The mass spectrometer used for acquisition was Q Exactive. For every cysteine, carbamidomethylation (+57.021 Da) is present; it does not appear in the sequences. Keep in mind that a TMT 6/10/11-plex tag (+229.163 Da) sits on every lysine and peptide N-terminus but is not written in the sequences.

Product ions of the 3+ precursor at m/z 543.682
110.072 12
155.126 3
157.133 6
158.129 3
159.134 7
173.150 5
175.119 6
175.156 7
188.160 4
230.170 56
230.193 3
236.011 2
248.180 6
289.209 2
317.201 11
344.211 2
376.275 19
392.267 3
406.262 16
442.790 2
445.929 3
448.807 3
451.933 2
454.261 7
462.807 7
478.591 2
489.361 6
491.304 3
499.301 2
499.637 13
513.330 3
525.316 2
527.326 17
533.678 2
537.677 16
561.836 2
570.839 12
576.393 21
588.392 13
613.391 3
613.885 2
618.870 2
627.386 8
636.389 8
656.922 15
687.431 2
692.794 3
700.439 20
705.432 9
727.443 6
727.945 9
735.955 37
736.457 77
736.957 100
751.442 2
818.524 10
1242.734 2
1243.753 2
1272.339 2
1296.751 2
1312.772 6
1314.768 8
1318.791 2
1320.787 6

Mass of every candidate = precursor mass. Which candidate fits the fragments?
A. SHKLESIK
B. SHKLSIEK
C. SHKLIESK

A, sequence SHKLESIK. The b and y ions that match come to 14 for A, 10 for B and 10 for C.

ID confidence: very high, 99%
Fragment assignments:
230.170 → tag ion
576.393 → y3+
376.275 → y1+
527.326 → b5++
537.677 → p-H2O+++
406.262 → b3++
656.922 → y7++
588.392 → y6++
110.072 → immonium H
570.839 → b6++
317.201 → b1+
818.524 → y5+
705.432 → y4+
627.386 → b7++
454.261 → b2+
462.807 → b4++
489.361 → y2+
561.836 → b6-H2O++
687.431 → y4-H2O+
289.209 → a1+
344.211 → y4-H2O++
618.870 → b7-NH3++